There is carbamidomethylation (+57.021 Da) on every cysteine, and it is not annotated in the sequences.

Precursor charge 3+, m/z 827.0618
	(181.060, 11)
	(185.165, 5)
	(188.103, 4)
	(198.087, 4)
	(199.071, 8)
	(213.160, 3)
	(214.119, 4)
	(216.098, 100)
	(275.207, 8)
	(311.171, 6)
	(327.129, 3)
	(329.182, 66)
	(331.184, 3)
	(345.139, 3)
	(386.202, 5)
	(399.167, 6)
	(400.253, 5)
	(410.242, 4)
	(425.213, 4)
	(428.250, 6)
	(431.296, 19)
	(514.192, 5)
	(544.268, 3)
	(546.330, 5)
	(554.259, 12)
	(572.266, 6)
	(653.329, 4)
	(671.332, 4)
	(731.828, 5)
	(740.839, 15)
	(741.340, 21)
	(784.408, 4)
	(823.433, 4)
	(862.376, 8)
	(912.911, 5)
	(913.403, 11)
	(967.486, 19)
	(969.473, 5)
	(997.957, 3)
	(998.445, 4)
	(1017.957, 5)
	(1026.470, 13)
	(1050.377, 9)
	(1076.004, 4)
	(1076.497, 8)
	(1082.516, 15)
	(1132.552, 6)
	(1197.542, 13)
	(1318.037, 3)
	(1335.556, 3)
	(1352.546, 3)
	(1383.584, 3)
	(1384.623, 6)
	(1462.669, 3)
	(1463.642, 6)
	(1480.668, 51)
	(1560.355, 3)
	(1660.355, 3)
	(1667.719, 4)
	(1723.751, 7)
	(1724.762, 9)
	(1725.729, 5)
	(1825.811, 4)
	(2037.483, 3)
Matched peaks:
216.098,b2
329.182,b3
1480.668,y13
741.340,y13²⁺ M+1
431.296,y4
967.486,y9
1082.516,y10
740.839,y13²⁺
1026.470,y20²⁺
1197.542,y11
1724.762,y16 M+1
1076.497,y21²⁺ M+1
275.207,y2
862.376,y16²⁺
199.071,b2-NH3
1723.751,y16
399.167,int(PWD)
428.250,b4
1463.642,y13-NH3
311.171,b3-H2O
1132.552,y22²⁺
912.911,y17²⁺
546.330,y5
514.192,int(PWDD)
400.253,a4
731.828,y13-H2O²⁺
185.165,int(LV-CO)
1017.957,y20-NH3²⁺
214.119,int(VGG)
410.242,b4-H2O
188.103,a2
823.433,y7
198.087,b2-H2O
1076.004,y21²⁺
997.957,y19²⁺
213.160,int(LV)
345.139,int(TGGE)
1462.669,y13-H2O
Peptide call: SQLVGGLTGGEPWDDGSNYDGVKK (99%)
Modified residues: none
Elemental formula: C107H163N29O39
Calculated mass: 2478.1663 Da
Precursor error: -1.1 ppm
Intensity explained: 79%
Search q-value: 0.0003
Neutral mass: 2478.164 Da

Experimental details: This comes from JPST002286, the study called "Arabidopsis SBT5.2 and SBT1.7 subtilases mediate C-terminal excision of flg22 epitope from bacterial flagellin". Enzyme: trypsin. Which instrument and fragmentation? Q Exactive and HCD.